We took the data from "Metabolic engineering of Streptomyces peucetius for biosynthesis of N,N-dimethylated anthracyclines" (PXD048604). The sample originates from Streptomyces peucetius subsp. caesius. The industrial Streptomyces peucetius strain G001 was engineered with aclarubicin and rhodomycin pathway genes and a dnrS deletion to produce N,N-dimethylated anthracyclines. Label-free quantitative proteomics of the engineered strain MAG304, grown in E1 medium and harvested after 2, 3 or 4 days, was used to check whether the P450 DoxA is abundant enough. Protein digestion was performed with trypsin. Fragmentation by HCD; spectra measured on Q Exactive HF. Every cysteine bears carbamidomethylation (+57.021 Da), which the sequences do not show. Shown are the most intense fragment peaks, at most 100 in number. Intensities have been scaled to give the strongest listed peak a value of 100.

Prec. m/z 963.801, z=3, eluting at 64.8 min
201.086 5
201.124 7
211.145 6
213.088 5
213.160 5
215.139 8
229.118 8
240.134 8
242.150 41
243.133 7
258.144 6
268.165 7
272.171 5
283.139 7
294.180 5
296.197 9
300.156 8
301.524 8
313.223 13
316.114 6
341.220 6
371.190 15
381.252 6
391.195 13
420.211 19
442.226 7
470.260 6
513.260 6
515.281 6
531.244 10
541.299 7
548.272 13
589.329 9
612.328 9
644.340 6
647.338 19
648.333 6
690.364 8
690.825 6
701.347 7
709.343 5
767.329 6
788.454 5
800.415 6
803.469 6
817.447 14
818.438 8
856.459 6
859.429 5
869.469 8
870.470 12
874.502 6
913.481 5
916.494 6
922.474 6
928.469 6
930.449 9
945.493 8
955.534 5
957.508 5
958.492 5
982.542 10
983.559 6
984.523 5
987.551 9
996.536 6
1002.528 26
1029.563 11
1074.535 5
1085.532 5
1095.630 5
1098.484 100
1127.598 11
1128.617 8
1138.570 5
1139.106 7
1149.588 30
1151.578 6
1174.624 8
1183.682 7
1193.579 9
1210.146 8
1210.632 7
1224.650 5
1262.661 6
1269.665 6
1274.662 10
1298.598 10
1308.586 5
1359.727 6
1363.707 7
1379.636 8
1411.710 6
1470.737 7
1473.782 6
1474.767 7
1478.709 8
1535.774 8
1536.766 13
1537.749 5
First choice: DAESYLGEKVTDAVITVPAYFNDSER [0.90]
Monoisotopic mass: 2888.3716 Da; Bond coverage: 9 of 25; Source protein: Chaperone protein DnaK (dnaK, A0ABY6IB50); Precursor neutral mass: 2888.381 Da; Order taken from the database: D1-E3, S4-T11, T16-V17, P18-Y20, F21-D23, S24-R26
Fragment matches:
  316.114 b3
  391.195 y3
  767.329 y6
  1098.484 y9
  1193.579 b11
  1298.598 y11
  1308.586 b12
  1379.636 b13
  1411.710 y12
  1478.709 b14